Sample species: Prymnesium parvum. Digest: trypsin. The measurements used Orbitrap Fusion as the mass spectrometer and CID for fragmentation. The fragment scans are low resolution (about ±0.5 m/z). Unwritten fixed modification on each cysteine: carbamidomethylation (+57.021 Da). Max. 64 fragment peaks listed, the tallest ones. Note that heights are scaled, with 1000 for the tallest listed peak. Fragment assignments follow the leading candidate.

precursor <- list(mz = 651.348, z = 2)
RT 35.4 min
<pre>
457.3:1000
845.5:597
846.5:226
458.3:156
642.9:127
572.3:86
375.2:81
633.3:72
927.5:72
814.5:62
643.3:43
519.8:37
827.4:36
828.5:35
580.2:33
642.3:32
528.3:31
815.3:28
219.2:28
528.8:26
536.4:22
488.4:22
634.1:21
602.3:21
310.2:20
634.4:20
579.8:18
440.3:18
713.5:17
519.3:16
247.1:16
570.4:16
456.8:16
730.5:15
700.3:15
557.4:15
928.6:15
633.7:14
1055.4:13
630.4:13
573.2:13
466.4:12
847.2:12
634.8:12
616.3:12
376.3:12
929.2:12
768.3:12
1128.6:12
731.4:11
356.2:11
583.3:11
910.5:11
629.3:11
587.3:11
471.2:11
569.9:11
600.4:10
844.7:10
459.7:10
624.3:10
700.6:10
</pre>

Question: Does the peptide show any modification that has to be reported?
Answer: None.

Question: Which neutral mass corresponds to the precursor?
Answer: Evaluating 2 × (m/z − 1.00728) gives 1300.681 Da.

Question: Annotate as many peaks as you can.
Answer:
  219.2 a2
  375.2 b3
  376.3 b3 iso1
  457.3 y4
  458.3 y4 iso1
  488.4 b4
  528.3 y9++
  572.3 y5
  573.2 y5 iso1
  602.3 b5
  642.3 precursor-H2O++
  814.5 y7
  815.3 y7 iso1
  827.4 b7-H2O
  845.5 b7
  846.5 b7 iso1
  927.5 y8
  928.6 y8 iso1

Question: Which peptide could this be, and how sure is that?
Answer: FVQLNKDPANR, probability 0.99

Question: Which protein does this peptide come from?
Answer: Uncharacterized protein (AB1Y20_019981, A0AB34JTT7), residues 311 to 321.

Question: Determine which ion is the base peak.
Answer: m/z 457.3 is y4: the last 4 residues (PANR), charge 1+.

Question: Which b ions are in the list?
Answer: b3, b4, b5 and b7.

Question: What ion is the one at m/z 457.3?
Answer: That peak, m/z 457.3, is y4: the last 4 residues (PANR), charge 1+.